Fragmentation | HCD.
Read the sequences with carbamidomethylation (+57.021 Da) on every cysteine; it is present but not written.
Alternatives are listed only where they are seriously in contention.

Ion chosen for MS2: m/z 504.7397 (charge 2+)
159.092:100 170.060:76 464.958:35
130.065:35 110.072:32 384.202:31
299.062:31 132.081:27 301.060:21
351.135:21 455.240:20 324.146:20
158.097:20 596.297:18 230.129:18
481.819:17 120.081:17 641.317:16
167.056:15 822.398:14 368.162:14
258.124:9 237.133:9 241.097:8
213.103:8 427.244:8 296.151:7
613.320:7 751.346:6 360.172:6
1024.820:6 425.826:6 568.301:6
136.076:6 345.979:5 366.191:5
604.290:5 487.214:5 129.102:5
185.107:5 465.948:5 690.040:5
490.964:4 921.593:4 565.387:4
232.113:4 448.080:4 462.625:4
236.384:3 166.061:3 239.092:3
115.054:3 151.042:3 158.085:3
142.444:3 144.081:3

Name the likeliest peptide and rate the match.
WAFVHWY (high)

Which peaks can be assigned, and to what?
| m/z | ion |
|---|---|
| 159.09 | imm(W) |
| 110.07 | imm(H) |
| 384.20 | int. FVH |
| 455.24 | int. AFVH |
| 230.13 | a2+ |
| 120.08 | imm(F) |
| 641.32 | b5+ |
| 822.40 | y6+ |
| 368.16 | y2+ |
| 258.12 | b2+ |
| 751.35 | y5+ |
| 136.08 | imm(Y) |
| 604.29 | y4+ |
| 487.21 | y3-H2O+ |

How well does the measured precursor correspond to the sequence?
The computed m/z is 504.7400; the error is therefore -0.5 ppm.

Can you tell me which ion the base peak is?
It is imm(W) at m/z 159.092: the immonium ion of tryptophan.